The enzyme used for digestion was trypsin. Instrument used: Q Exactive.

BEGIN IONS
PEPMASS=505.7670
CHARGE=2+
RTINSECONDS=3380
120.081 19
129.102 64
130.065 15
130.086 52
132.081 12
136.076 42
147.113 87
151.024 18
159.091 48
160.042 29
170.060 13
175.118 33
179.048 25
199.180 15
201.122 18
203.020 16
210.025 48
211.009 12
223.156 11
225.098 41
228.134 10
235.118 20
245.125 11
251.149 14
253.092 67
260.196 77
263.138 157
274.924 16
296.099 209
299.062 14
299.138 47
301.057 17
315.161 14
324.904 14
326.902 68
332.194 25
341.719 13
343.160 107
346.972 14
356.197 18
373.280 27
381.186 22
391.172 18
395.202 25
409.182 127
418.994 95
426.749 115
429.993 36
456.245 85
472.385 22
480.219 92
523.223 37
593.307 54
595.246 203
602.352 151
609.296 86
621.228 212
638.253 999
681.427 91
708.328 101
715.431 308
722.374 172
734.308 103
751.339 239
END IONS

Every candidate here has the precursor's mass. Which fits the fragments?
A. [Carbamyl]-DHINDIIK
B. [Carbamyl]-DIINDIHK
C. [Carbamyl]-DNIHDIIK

Option A. b and y ions with a match: 11 for A, 2 for B and 7 for C.

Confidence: probable, 90%
Assignments:
129.102	y1-H2O
130.086	y1-NH3
147.113	y1
223.156	internal-HI-CO
228.134	internal-IN
251.149	internal-HI
260.196	y2
296.099	b2
343.160	internal-IND
373.280	y3
381.186	a3
391.172	b3-H2O
409.182	b3
426.749	y7^2
456.245	internal-INDI
480.219	internal-HIND
523.223	b4
602.352	y5
621.228	b5-NH3
638.253	b5
715.431	y6
734.308	b6-NH3
751.339	b6